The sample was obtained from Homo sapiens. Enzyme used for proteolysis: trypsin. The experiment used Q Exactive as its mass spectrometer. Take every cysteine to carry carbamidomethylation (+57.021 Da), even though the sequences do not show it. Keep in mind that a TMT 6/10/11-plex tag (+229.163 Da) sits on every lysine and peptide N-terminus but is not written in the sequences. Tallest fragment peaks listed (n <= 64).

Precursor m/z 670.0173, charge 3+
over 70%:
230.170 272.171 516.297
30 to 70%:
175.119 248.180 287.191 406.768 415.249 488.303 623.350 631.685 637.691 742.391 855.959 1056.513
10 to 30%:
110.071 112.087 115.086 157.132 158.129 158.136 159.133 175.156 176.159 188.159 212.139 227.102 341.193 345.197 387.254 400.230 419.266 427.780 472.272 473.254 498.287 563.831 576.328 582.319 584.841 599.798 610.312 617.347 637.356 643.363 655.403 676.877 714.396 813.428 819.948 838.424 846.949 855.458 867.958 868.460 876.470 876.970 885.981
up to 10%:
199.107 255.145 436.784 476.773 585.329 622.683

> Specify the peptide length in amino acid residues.
14 residues long.

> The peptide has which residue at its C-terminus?
Arginine (R).

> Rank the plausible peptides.
GQTPEAGADKRS(ph)PR
Confidence: 0.99

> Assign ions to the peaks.
| m/z | ion |
|---|---|
| 230.17 | cleaved tag |
| 272.17 | y2 |
| 516.30 | b3 |
| 175.12 | y1 |
| 415.25 | b2 |
| 1056.51 | b9 |
| 742.39 | b5 |
| 287.19 | b1 |
| 488.30 | a3 |
| 637.69 | precursor-H3PO4^3+ isotope |
| 637.36 | precursor-H3PO4^3+ |
| 387.25 | a2 |
| 112.09 | imm. R-NH3 |
| 427.78 | y5-H3PO4^2+ |
| 714.40 | a5 |
| 341.19 | y3-H3PO4 |
| 584.84 | y9-H3PO4^2+ |
| 498.29 | b3-H2O |
| 813.43 | b6 |
| 819.95 | b12-H3PO4^2+ |
| 255.15 | y2-NH3 |

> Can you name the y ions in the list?
y1 and y2.

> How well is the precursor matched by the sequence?
The m/z calculates to 670.0174, so the error is -0.2 ppm.

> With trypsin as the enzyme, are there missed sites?
2 missed: after K10 and R11.

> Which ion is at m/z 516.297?
The peak at m/z 516.297 is b3: the first 3 residues (GQT), charge 1+.